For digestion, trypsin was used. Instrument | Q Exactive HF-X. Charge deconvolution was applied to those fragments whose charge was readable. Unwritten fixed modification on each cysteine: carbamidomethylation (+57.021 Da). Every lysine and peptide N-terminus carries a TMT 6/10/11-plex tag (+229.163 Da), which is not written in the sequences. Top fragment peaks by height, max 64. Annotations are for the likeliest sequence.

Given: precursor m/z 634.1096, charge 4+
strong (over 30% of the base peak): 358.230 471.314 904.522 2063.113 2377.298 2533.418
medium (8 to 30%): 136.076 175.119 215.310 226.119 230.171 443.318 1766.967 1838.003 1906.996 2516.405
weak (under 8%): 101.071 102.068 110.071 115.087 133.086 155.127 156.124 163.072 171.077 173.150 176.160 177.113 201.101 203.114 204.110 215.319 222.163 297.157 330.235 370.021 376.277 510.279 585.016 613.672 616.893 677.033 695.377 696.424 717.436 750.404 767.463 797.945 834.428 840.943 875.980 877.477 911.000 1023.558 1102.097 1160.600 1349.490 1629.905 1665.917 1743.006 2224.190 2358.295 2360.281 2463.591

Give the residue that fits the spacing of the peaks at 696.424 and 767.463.
Delta = 71.039; match: alanine (A) (residue mass 71.037).

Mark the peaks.
- y1 +R, 175.119
- y5, 904.522
- y6++ +D, 510.279
- y9++ +SMK, 797.945
- y10 +A, 1665.917
- y11 +T, 1766.967
- y12 +A, 1838.003
- y14 +PQ, 2063.113
- b1 +Q, 358.230
- b2 +I, 471.314
- b4 +PQ, 696.424
- b5 +A, 767.463
- b11, 1629.905
- y12-NH3++, 911.000
- a1, 330.235
- a2, 443.318
- p, 2533.418
- internal PQ, 226.119
- internal PQA, 297.157
- immonium Q, 101.071
- cleaved tag, 230.171

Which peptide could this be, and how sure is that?
QIPQATASMKDGKWER
Assignment confidence: 99%
Also possible: none close

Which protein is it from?
D-3-phosphoglycerate dehydrogenase (PHGDH, O43175), residues 120 to 135.

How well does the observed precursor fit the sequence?
+0.1 ppm, based on a calculated m/z of 634.1096.

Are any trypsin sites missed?
2; cleavage was missed after K10 and K13.